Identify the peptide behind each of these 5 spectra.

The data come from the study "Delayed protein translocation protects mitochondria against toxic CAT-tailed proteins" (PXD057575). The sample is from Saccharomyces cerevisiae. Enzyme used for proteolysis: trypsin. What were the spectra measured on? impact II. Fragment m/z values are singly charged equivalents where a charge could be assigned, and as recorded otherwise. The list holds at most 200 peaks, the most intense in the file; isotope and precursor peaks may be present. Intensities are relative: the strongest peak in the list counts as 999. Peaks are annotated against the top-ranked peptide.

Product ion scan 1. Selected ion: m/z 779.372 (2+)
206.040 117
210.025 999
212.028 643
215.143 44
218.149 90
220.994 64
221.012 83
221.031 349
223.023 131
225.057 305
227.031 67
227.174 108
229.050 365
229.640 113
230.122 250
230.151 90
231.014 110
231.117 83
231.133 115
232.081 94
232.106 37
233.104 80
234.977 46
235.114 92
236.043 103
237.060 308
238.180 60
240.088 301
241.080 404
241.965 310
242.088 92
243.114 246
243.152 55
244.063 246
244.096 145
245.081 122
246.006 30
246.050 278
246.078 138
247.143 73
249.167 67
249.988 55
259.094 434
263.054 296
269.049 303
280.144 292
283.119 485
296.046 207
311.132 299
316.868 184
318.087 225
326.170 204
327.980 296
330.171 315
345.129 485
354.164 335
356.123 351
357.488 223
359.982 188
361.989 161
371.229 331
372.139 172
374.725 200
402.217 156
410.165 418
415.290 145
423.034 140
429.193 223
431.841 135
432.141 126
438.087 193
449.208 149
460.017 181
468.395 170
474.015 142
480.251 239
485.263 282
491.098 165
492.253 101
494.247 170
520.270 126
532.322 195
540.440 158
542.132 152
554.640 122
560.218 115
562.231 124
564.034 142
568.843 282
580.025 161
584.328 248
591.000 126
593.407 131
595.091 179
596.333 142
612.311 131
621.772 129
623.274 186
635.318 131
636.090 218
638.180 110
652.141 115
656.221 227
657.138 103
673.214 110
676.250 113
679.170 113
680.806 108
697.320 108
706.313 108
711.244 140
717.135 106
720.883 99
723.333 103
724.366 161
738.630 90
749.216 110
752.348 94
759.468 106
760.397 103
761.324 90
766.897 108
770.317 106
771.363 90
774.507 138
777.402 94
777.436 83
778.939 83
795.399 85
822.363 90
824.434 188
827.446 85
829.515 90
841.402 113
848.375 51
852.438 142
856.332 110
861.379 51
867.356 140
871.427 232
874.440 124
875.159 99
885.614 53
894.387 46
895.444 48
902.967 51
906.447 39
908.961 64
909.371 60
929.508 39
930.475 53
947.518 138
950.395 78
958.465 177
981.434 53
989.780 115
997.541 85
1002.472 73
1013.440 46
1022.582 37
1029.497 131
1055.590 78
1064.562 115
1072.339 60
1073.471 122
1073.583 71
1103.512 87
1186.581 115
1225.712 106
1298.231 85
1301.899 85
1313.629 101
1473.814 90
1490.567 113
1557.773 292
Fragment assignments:
mz,ion
218.149,y2
241.080,b2-H2O
259.094,b2
354.164,b3-H2O
485.263,b4
724.366,y6
871.427,y7
958.465,y8
1073.471,y9
1186.581,y10
Ranked matches: {"[+42.0106]-SELLDSFETEFAK": "probable"}
Mods: acetylation on the N-terminus
Chemical formula: C70H104N14O26
Monoisotopic mass: 1556.7246 Da
Intensity explained: 9%
Bonds covered: 7 of 12
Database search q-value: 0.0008
Stretches of unproven order: S1-E2, E8-F11, A12-K13

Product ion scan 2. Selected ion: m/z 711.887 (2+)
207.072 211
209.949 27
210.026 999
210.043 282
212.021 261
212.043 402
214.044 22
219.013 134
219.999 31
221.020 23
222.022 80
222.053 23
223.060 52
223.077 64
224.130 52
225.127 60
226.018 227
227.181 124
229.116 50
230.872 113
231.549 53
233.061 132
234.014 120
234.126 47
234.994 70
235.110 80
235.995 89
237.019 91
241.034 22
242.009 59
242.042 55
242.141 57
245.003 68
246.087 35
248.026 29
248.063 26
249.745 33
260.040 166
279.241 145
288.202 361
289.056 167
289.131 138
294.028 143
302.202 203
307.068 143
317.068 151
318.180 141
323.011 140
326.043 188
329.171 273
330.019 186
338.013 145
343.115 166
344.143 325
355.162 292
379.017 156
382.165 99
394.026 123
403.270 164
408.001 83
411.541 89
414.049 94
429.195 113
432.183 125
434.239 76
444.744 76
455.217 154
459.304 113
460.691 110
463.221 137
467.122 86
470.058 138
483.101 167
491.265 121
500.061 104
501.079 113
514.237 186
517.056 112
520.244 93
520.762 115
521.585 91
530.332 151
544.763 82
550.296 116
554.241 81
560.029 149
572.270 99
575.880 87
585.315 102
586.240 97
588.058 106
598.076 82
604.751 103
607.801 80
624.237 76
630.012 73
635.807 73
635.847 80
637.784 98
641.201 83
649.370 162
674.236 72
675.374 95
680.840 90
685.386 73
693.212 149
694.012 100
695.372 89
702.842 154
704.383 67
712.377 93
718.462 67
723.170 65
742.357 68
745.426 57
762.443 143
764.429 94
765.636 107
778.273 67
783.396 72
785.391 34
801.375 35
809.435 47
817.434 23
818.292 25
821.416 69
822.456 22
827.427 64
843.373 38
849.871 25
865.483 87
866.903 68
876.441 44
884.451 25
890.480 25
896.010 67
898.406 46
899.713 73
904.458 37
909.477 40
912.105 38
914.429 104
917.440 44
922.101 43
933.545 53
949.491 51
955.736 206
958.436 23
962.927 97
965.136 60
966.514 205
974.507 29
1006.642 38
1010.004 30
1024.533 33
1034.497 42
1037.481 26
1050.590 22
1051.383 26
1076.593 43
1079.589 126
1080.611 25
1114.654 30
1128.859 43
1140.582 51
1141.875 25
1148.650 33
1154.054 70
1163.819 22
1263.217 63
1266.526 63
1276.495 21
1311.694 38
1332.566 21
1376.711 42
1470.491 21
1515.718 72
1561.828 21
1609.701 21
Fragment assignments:
mz,ion
288.202,y2
550.296,y4
649.370,y5
745.426,y6-NH3
762.443,y6
1024.533,y8
Ranked matches: {"LGLDDFLVFDLR": "probable"}
Mods: none
Chemical formula: C67H103N15O19
Monoisotopic mass: 1421.7555 Da
Intensity explained: 5%
Bonds covered: 5 of 11
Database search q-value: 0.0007
Stretches of unproven order: L1-D4, D5-F6, F9-D10, L11-R12

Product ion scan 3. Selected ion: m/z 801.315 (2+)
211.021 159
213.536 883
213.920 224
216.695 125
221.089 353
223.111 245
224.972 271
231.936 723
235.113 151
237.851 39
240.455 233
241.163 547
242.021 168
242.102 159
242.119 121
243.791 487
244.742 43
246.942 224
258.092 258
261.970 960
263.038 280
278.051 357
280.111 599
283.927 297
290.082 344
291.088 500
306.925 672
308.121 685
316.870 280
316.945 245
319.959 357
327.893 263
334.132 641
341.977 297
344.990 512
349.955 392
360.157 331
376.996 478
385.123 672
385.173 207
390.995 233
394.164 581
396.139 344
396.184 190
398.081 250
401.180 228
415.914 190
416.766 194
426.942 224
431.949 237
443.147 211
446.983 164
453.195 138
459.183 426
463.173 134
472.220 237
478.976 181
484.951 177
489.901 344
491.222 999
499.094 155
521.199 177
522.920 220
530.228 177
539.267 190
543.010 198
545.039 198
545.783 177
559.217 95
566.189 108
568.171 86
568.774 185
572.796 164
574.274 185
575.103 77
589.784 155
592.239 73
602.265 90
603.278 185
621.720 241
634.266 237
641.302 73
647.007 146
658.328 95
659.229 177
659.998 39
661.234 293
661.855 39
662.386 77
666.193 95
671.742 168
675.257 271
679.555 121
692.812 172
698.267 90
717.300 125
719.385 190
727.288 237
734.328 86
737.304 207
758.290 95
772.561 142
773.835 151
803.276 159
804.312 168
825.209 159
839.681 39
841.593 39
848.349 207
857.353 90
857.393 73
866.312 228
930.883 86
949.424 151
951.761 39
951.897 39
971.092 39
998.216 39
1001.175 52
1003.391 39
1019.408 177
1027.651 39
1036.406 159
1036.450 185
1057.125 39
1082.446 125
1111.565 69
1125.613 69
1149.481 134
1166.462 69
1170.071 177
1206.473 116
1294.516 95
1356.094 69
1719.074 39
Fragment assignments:
mz,ion
280.111,a2
491.222,y4
566.189,b4
602.265,y5-NH3
848.349,y7
1019.408,y9-NH3
1036.450,y9
1294.516,y11
Ranked matches: {"FC[+57.0215]EESTDNQPC[+57.0215]SK": "probable"}
Mods: carbamidomethylation on C2 and carbamidomethylation on C11
Chemical formula: C63H96N18O27S2
Monoisotopic mass: 1600.6134 Da
Intensity explained: 8%
Bonds covered: 4 of 12
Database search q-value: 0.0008
Stretches of unproven order: F1-C2, S5-T6, D7-Q9, P10-K13

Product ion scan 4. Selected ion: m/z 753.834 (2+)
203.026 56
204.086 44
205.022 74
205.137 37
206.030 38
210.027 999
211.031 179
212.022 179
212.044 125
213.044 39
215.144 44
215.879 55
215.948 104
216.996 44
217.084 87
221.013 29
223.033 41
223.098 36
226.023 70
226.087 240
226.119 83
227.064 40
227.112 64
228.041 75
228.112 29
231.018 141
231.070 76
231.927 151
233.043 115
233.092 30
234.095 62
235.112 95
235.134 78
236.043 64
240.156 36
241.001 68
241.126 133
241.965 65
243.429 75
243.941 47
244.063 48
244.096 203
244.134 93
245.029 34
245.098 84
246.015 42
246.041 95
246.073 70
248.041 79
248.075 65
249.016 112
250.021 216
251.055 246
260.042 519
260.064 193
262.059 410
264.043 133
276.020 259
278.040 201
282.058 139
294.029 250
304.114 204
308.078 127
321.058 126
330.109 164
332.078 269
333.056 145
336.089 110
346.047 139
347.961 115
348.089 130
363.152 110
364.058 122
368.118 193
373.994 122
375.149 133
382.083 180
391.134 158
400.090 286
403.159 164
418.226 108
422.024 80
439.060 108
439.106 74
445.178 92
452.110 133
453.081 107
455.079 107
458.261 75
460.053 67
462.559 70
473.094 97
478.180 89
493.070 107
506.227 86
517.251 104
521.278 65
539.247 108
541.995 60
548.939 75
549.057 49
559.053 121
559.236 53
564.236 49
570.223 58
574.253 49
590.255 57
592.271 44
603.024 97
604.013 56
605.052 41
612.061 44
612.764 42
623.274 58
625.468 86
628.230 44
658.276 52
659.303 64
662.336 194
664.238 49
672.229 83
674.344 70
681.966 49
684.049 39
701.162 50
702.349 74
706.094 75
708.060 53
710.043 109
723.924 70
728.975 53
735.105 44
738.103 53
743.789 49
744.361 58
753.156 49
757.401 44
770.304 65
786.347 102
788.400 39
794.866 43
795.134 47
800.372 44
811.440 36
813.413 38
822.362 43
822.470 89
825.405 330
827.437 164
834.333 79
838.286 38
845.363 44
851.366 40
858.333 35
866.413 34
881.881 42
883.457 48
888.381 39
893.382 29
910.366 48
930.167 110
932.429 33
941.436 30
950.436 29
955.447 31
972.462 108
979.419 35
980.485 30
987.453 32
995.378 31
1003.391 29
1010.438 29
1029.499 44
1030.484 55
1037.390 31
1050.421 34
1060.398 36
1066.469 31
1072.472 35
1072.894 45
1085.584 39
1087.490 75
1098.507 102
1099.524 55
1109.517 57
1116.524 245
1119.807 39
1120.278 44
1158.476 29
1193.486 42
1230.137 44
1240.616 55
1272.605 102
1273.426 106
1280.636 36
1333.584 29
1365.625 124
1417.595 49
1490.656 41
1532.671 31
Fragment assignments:
mz,ion
244.096,b3-H2O
245.098,b3-H2O isotope
458.261,y4-H2O
478.180,b5
662.336,y6
825.405,y7
955.447,y8-NH3
972.462,y8
1029.499,y9
1098.507,y10-H2O
1116.524,y10
Ranked matches: {"SSSESGFYDAESLK": "probable"}
Mods: none
Chemical formula: C64H95N15O27
Monoisotopic mass: 1505.6522 Da
Intensity explained: 8%
Bonds covered: 5 of 13
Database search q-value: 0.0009
Stretches of unproven order: S1-E4, D9-K14

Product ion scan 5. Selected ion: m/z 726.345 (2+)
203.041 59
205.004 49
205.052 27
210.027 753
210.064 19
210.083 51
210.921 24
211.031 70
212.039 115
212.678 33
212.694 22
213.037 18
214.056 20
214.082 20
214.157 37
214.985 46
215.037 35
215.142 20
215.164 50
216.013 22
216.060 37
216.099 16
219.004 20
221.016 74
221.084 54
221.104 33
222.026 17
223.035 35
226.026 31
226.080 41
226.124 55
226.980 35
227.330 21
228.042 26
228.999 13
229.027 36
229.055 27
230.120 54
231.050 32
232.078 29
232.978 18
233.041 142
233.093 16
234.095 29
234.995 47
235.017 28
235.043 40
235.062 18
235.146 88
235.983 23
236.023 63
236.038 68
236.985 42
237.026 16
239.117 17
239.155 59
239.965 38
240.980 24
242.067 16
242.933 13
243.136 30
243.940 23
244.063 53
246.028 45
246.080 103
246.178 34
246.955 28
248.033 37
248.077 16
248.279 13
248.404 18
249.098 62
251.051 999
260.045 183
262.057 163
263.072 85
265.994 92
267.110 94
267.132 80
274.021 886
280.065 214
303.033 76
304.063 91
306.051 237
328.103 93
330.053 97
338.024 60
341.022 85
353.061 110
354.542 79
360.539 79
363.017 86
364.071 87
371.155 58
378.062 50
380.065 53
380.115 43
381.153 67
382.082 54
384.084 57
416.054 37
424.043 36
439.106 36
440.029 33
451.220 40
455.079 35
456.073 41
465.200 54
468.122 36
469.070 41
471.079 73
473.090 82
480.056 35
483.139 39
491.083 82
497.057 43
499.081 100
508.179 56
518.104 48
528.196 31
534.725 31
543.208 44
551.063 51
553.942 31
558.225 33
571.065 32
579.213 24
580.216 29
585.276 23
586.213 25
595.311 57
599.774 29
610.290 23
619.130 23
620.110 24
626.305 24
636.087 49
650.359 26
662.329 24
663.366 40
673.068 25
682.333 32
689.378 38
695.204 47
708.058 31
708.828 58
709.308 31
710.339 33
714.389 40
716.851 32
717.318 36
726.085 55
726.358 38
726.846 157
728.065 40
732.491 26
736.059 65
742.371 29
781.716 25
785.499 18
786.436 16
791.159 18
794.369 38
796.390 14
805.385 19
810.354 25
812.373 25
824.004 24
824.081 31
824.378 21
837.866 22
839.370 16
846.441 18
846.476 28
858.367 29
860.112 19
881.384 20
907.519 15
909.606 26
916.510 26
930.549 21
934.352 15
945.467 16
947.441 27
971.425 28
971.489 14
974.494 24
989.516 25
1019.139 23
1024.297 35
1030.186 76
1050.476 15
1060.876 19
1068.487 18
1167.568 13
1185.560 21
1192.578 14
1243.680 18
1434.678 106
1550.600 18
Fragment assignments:
mz,ion
239.117,a2
246.178,y2
249.098,b2-H2O
267.110,b2
381.153,b3
579.213,b5-H2O
595.311,y5
742.371,y6
839.370,b7-H2O
1167.568,y10-H2O
1185.560,y10
Ranked matches: {"EHNTDLFADYVK": "probable"}
Mods: none
Chemical formula: C65H94N16O22
Monoisotopic mass: 1450.6729 Da
Intensity explained: 4%
Bonds covered: 5 of 11
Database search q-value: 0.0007
Stretches of unproven order: E1-H2, T4-L6, A8-Y10, V11-K12